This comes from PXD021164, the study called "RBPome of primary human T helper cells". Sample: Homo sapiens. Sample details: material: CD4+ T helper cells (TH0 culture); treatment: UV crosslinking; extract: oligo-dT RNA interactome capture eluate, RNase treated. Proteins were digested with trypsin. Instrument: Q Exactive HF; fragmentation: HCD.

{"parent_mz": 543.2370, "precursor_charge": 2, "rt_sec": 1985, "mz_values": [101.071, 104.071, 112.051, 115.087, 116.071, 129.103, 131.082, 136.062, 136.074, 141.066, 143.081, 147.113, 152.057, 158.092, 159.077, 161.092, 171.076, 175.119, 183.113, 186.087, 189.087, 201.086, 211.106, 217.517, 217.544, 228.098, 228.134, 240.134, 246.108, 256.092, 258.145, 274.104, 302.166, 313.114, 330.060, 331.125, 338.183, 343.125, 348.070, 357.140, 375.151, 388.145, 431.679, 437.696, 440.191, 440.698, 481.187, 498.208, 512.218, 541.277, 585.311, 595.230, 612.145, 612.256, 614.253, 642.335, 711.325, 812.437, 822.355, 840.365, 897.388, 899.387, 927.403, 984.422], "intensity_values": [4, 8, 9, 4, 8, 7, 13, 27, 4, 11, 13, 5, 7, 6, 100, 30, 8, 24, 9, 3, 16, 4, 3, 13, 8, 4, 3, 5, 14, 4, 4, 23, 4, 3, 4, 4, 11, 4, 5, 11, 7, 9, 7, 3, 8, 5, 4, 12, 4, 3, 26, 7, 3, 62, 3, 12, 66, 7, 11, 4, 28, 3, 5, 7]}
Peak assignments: y1 +R 175.119, y2 +Y 338.183, y3 +C[Carbamidomethyl] 498.208, y4 +N 612.256, y5 +V 711.325, y6 +E 840.365, y7 +S 927.403, b1 +[Carbamidomethyl]-T 159.077, b2 +S 246.108, b3 +E 375.151, y1-NH3 158.092, y3-NH3 481.187, y4-NH3 595.230, y6-H2O 822.355, b2-H2O 228.098, b3-H2O 357.140, a1 131.082, immonium Y 136.074
Proposed peptides:
* [Carbamidomethyl]-TSEVNC[Carbamidomethyl]YR, 85%
Monoisotopic mass: 1084.4608 Da
Precursor error: -1.2 ppm
Explained intensity: 48%
Protein match: CCHC-type zinc finger nucleic acid binding protein (CNBP, P62633)
Location: 153-160
Species: Homo sapiens
Neutral mass: 1084.459 Da